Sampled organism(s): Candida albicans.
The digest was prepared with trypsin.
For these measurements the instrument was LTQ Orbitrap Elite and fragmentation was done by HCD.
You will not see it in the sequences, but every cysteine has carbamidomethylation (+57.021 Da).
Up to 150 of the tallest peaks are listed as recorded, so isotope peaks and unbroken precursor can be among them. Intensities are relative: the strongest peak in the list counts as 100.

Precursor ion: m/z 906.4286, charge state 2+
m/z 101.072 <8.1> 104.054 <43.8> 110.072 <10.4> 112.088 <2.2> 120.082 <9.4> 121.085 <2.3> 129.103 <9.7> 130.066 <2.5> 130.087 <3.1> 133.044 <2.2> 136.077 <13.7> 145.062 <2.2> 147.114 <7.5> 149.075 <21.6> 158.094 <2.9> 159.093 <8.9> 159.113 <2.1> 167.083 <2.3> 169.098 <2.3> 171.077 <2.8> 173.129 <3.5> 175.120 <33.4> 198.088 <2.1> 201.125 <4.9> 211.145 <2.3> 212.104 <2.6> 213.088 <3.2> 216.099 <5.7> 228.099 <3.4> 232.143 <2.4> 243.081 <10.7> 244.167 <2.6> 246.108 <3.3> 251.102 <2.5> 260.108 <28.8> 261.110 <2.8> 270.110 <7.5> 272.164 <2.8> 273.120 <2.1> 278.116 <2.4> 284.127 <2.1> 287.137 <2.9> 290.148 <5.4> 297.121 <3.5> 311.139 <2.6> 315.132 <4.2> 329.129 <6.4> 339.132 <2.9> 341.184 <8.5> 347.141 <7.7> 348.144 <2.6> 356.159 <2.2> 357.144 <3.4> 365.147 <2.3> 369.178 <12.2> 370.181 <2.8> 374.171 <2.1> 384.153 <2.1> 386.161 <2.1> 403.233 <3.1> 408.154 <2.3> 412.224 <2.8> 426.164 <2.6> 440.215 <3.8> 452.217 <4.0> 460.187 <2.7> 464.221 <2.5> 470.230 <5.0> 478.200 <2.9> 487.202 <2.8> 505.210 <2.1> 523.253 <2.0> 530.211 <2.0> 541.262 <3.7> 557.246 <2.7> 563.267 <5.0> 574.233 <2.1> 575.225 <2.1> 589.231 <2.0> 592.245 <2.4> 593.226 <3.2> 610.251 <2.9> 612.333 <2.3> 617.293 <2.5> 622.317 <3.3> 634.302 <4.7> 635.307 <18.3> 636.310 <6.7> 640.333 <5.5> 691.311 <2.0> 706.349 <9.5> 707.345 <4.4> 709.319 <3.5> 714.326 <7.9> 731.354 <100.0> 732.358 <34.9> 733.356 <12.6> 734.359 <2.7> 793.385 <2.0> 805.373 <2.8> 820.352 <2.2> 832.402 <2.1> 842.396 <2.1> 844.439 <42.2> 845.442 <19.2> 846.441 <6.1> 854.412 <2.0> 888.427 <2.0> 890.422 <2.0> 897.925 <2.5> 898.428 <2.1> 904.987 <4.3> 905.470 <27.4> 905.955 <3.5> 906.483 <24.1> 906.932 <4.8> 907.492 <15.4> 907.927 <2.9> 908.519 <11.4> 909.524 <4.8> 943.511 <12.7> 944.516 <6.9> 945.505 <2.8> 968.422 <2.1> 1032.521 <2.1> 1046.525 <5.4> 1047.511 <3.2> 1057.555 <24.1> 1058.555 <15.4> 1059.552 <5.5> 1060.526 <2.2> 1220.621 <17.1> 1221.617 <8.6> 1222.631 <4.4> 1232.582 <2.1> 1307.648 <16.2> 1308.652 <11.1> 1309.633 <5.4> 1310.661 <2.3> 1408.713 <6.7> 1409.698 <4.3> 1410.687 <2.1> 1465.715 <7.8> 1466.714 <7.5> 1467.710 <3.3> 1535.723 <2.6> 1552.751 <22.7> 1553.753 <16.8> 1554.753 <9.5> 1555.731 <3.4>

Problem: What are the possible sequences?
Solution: MQSGTSYNVLPACIDR (confidence 0.99)

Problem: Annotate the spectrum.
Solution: imm. Q = 101.072 | imm. M = 104.054 | imm. R-17 = 112.088 | imm. C(cam) = 133.044 | imm. Y = 136.077 | int. SG = 145.062 | y1-17 = 158.094 | int. PA = 169.098 | y1 = 175.120 | int. QS-18 = 198.088 | int. LP = 211.145 | int. QS = 216.099 | int. SGT-18 = 228.099 | b2-17 = 243.081 | int. SGT = 246.108 | int. SY = 251.102 | b2 = 260.108 | b2 13C = 261.110 | y2-17 = 273.120 | int. YN = 278.116 | y2 = 290.148 | b3-18 = 329.129 | b3 = 347.141 | b3 13C = 348.144 | int. SYN = 365.147 | int. QSGT = 374.171 | y3 = 403.233 | int. ACID = 460.187 | int. SYNV = 464.221 | b5-18 = 487.202 | b5 = 505.210 | int. PACID = 557.246 | y4 = 563.267 | b6-18 = 574.233 | b6 = 592.245 | y5 = 634.302 | y6-17 = 714.326 | y6 = 731.354 | y6 13C = 732.358 | y6 13C2 = 733.356 | y6 13C3 = 734.359 | y15-17^2+ = 832.402 | y7 = 844.439 | y7 13C = 845.442 | y7 13C2 = 846.441 | p-17^2+ = 897.925 | p-17^2+ 13C = 898.428 | y8 = 943.511 | y8 13C = 944.516 | b9 = 968.422 | y9 = 1057.555 | y9 13C = 1058.555 | y9 13C2 = 1059.552 | y10 = 1220.621 | y10 13C = 1221.617 | y11 = 1307.648 | y11 13C = 1308.652 | y13 = 1465.715 | y13 13C = 1466.714 | y13 13C2 = 1467.710 | y14-17 = 1535.723 | y14 = 1552.751 | y14 13C = 1553.753 | y14 13C2 = 1554.753

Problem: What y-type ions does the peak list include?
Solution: y1, y2, y3, y4, y5, y6, y7, y8, y9, y10, y11, y13 and y14.

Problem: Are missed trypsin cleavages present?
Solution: None present.